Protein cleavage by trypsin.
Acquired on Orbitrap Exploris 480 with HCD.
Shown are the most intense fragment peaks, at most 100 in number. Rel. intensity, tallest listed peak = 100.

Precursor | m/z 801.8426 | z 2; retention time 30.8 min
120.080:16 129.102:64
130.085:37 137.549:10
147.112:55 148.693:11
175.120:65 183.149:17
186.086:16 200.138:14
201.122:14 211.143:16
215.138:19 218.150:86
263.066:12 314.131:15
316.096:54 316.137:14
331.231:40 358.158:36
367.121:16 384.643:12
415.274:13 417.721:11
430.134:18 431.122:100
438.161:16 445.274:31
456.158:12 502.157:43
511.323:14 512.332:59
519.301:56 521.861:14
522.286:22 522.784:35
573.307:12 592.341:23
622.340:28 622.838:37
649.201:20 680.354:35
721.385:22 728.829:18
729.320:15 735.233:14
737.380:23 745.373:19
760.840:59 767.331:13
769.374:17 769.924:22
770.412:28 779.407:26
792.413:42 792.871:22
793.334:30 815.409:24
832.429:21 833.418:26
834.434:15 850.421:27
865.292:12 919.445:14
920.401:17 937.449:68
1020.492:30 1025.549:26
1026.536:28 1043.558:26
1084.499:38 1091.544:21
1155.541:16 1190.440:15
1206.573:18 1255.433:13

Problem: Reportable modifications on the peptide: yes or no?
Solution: Yep: oxidation on M3 and oxidation on M6.

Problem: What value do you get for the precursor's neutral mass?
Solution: First m/z − 1.00728, then × 2: 1601.671 Da.

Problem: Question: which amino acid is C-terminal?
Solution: K (lysine).

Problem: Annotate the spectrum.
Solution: {"immonium F": 120.080, "y1-H2O": 129.102, "y1-NH3": 130.085, "y1": 147.112, "b2": 186.086, "y2-H2O": 200.138, "y2-NH3": 201.122, "y2": 218.150, "int(M(ox)D)": 263.066, "b3-NH3": 316.096, "y3": 331.231, "b4-H2O": 430.134, "b4-NH3": 431.122, "y4": 445.274, "b5-NH3": 502.157, "y5": 592.341, "b6-NH3": 649.201, "y6": 721.385, "b7-H2O": 735.233, "precursor-NH3²⁺": 793.334, "y7-H2O": 832.429, "y7": 850.421, "y8-H2O": 919.445, "y8": 937.449, "y9-CH4SO": 1020.492, "y9": 1084.499, "y10": 1155.541, "b11-NH3": 1255.433}

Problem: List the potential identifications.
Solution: QGM(ox)DAM(ox)SEEFNIAK
Est. probability: 0.99

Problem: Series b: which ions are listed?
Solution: b2.

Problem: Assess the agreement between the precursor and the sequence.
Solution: The error is +0.3 ppm, given a calculated m/z of 801.8424.